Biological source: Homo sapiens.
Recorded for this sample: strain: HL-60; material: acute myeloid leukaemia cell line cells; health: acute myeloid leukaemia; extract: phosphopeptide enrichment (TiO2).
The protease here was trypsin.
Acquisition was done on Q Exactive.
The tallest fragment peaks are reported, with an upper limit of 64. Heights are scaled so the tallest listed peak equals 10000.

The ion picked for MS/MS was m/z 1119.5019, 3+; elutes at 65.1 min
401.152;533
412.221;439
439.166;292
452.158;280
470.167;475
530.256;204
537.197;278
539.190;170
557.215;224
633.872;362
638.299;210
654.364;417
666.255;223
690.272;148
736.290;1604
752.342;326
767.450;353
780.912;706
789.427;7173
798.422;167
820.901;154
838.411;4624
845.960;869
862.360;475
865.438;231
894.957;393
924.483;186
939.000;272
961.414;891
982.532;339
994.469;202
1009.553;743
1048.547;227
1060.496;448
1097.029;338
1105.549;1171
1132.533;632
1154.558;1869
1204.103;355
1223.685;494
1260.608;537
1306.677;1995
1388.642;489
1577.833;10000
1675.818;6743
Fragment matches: 401.152 (b4-H2O) | 439.166 (y3) | 638.299 (y5) | 654.364 (y6-H3PO4) | 752.342 (y6) | 767.450 (y7-H3PO4) | 789.427 (y14-H3PO4++) | 838.411 (y14++) | 845.960 (y15-H3PO4++) | 865.438 (y7) | 894.957 (y15++) | 939.000 (y16-H3PO4++) | 982.532 (y17-H3PO4++) | 1009.553 (y9-H3PO4) | 1097.029 (y18++) | 1105.549 (y19-H3PO4++) | 1154.558 (y19++) | 1223.685 (y11-H3PO4) | 1577.833 (y14-H3PO4) | 1675.818 (y14)
Candidates: {"EMGTSSQNDVDMSWIPQETLNQINKAS(+79.97)PR": "90%"}
Modifications: phosphorylation on S27
Theoretical neutral mass: 3355.4850 Da
Share of listed intensity explained: 76%
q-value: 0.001
Protein: Translocon-associated protein subunit alpha (SSR1, P43307)
Cleavage: one end was not made by the enzyme